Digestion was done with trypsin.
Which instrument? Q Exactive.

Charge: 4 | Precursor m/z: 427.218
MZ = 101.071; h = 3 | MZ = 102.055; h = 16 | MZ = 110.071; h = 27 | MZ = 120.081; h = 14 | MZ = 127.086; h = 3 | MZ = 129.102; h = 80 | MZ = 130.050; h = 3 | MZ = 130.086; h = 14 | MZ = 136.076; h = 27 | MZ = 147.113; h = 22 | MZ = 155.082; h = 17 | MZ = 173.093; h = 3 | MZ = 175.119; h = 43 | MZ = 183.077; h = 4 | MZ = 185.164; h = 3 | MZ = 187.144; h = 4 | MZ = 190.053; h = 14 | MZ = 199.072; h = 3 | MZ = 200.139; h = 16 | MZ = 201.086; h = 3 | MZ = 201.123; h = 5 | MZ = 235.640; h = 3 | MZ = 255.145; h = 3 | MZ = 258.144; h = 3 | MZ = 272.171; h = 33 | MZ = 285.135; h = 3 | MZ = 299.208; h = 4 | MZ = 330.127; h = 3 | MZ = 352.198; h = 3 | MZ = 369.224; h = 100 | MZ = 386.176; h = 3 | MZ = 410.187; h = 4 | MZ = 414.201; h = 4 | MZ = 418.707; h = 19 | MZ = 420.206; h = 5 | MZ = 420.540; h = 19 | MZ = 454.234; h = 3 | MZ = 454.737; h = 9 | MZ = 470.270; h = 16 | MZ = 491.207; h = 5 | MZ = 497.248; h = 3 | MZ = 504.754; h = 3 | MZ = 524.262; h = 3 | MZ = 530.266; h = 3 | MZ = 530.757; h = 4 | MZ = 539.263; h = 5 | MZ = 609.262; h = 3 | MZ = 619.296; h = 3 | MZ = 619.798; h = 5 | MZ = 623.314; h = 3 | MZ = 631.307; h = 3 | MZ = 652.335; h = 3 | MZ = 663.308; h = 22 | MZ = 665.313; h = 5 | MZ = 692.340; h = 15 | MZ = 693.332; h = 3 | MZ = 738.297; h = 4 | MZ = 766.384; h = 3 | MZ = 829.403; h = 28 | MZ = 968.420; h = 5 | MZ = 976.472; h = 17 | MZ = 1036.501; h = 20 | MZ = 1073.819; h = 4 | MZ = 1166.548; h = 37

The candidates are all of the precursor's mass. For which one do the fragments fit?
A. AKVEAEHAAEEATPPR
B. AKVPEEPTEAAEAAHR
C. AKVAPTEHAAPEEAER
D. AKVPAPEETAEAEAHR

It's A: AKVEAEHAAEEATPPR.

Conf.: 0.99
Ion assignments:
m/z 102.06: Imm-E
m/z 110.07: Imm-H
m/z 175.12: y1
m/z 200.14: b2
m/z 235.64: y4 2+
m/z 255.15: y2-NH3
m/z 272.17: y2
m/z 299.21: b3
m/z 330.13: int(EAE)
m/z 352.20: y3-NH3
m/z 369.22: y3
m/z 454.23: b9 2+
m/z 470.27: y4
m/z 530.76: y10-H2O 2+
m/z 652.34: y6-H2O
m/z 1036.50: b10